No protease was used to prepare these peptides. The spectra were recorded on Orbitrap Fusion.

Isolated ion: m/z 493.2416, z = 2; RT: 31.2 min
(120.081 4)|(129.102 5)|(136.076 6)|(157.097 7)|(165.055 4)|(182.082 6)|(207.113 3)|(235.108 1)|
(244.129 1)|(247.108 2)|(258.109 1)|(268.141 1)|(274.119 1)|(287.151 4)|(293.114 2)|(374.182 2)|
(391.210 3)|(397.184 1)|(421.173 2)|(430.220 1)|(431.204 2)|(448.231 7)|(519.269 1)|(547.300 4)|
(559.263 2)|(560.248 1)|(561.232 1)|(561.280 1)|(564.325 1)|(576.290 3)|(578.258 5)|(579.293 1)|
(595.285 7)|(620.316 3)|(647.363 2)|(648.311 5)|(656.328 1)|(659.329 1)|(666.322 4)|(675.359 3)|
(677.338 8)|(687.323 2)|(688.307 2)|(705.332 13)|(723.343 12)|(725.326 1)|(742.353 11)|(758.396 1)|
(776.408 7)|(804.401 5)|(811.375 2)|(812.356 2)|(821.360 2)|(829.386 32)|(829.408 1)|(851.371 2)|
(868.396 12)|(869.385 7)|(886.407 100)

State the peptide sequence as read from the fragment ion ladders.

The precursor ion (m/z 493.2416, charge 2+) has a neutral mass of 984.469 Da.

Start at 19.018 (water plus a proton) and follow the y series from the C-terminus:
y1 182.082: +163.064 = Y
y ion 595.285: +413.203 = an unassigned stretch
y ion 742.353: +147.068 = F
y ion 829.386: +87.033 = S
y ion 886.407: +57.021 = G
Subtracting the last y ion from MH+: 99.07 = V

b series, reading in from the N-terminus, initial value a proton (1.007):
b ion 157.097: +156.090 = a gap consistent with R, or G + V
b ion 244.129: +87.032 = S
b ion 547.300: +303.171 = a gap consistent with F + R
b ion 675.359: +128.059 = Q
b ion 804.401: +129.042 = E
Last b ion to MH+ minus water: 163.06 = Y

The complement of y 595.285 lies 156.10 from b 547.300: R

The matched sequence, VGSFRQEY, has a theoretical mass of 984.466 Da.

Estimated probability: 0.99
Annotated peaks: 182.082 = y1 | 595.285 = y4 | 742.353 = y5 | 829.386 = y6 | 886.407 = y7 | 157.097 = b2 | 244.129 = b3 | 547.300 = b5 | 675.359 = b6 | 804.401 = b7 | 293.114 = y2-H2O | 421.173 = y3-H2O | 578.258 = y4-NH3 | 725.326 = y5-NH3 | 811.375 = y6-H2O | 812.356 = y6-NH3 | 868.396 = y7-H2O | 869.385 = y7-NH3 | 129.102 = a2 | 647.363 = a6 | 776.408 = a7 | 207.113 = internal SF-CO | 235.108 = internal SF | 258.109 = internal QE | 391.210 = internal SFR | 448.231 = internal GSFR | 519.269 = internal SFRQ | 561.280 = internal FRQE | 120.081 = imm F | 136.076 = imm Y